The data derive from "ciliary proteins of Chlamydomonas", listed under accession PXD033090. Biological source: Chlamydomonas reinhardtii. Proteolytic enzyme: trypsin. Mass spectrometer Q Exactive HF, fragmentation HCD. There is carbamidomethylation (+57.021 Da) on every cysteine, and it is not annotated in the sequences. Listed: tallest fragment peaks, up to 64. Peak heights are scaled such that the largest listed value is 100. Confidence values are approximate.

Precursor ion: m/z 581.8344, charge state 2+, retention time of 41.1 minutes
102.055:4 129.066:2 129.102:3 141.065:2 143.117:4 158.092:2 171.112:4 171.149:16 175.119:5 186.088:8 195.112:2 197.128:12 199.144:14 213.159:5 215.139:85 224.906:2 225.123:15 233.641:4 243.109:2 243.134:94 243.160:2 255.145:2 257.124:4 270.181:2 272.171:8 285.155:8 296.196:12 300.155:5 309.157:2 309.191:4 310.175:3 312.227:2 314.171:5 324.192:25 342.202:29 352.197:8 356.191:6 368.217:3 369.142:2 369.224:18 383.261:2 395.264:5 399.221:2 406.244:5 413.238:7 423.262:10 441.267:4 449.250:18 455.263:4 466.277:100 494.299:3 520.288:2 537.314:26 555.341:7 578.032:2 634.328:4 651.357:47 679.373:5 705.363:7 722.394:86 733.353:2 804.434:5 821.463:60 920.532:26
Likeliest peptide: ELVVANAPPPR, 0.99
PTMs: none | Monoisotopic mass: 1161.6506 Da | Mass error: +3.1 ppm | Bond coverage: 9 of 10 | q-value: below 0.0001
Peaks accounted for: y4 466.277; b2 243.134; y7 722.394; a2 215.139; y8 821.463; y6 651.357; b3 342.202; y9 920.532; y5 537.314; b3-H2O 324.192; y4-NH3 449.250; y3 369.224; VV-CO internal 171.149; b2-H2O 225.123; VV internal 199.144; b4-H2O 423.262; y3-NH3 352.197; y2 272.171; VAN internal 285.155; AN internal 186.088; y7-NH3 705.363; VANA internal 356.191; y1 175.119; y8-NH3 804.434; LV internal 213.159; b7-H2O 679.373; a1 102.055; ANA internal 257.124; y6-NH3 634.328; VA internal 171.112; b4 441.267; VA-CO internal 143.117; b5-H2O 494.299; y2-NH3 255.145; LVV internal 312.227; PP internal 195.112; y1-NH3 158.092; VVA internal 270.181; y5-NH3 520.288